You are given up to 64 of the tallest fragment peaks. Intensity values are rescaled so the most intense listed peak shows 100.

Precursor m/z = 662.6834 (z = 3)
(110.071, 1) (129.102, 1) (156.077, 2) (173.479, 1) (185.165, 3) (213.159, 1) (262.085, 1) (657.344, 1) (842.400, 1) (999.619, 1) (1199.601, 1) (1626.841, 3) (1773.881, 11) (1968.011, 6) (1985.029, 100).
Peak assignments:
156.077  y1
842.400  y7
1199.601  y10
1626.841  y14
1773.881  y15
213.159  b2
185.165  a2
110.071  H immonium
Assignment: VIM[Oxidation]NSLITKQTQESIQH
Confidence: good, 90%
Modifications: oxidation on M3; Molecular formula: C84H144N24O29S; Monoisotopic mass: 1985.0252 Da; Source protein: Putative monooxygenase p33MONOX (KIAA1191, Q96A73); Measured neutral mass: 1985.028 Da

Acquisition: The biological material was derived from Homo sapiens. Recorded for this sample: run type: fraction series; strain: SK-N-MC expressing HLA-A*02:01; material: cells; health: Ewing sarcoma; treatment: untreated; extract: HLA class I peptides (bb7.2 immunoprecipitation); fraction: 10. No protease step here; the peptides were measured undigested. Acquisition instrument: Orbitrap Fusion.